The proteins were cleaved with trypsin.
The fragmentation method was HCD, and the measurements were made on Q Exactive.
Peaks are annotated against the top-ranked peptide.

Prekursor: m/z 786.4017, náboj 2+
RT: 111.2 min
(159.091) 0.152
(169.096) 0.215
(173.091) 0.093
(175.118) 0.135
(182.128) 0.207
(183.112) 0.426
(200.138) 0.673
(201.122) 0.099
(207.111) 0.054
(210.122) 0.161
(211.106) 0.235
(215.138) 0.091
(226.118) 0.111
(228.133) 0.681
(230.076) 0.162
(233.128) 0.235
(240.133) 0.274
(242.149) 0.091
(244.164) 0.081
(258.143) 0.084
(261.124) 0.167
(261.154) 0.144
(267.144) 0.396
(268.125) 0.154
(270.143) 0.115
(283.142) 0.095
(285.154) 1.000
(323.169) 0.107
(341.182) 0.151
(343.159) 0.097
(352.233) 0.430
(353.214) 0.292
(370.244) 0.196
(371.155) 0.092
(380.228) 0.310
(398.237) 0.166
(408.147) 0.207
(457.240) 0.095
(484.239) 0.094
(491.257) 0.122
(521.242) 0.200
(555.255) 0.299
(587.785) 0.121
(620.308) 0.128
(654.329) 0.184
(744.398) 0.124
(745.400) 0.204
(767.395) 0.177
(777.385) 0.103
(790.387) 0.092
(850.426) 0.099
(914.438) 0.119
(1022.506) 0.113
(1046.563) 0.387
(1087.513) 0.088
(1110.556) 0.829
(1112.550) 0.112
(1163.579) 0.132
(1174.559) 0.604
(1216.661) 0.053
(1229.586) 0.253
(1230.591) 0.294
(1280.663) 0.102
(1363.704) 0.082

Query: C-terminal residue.
Lysine [K].

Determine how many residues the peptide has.
Peptide length = 13 residues.

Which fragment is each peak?
285.154: b3
1110.556: y9-CH4SO
228.133: b2
200.138: a2
1174.559: y9
267.144: b3-H2O
380.228: b4-H2O
555.255: y4
211.106: b2-NH3
521.242: IPYM[+15.9949] internal
370.244: a4
654.329: y5
767.395: y6
398.237: b4
210.122: b2-H2O
268.125: b3-NH3
261.154: y2
620.308: PYM[+15.9949]IV internal
491.257: y4-CH4SO
587.785: y9++
914.438: y7
777.385: p-H2O++
1280.663: y11-CH4SO

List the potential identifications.
QVGIPYM[+15.9949]IVFM[+15.9949]NK
Match probability: 0.99
Close rivals: none found

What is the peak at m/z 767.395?
mz=767.395; ion=y6; description=the last 6 residues (IVFMNK), charge 1+

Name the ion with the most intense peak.
The ion b3 gives the peak at m/z 285.154; it corresponds to the first 3 residues (QVG), charge 1+.

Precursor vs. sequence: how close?
+0.1 ppm, based on a calculated m/z of 786.4017.

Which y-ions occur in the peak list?
y2, y4, y5, y6, y7 and y9.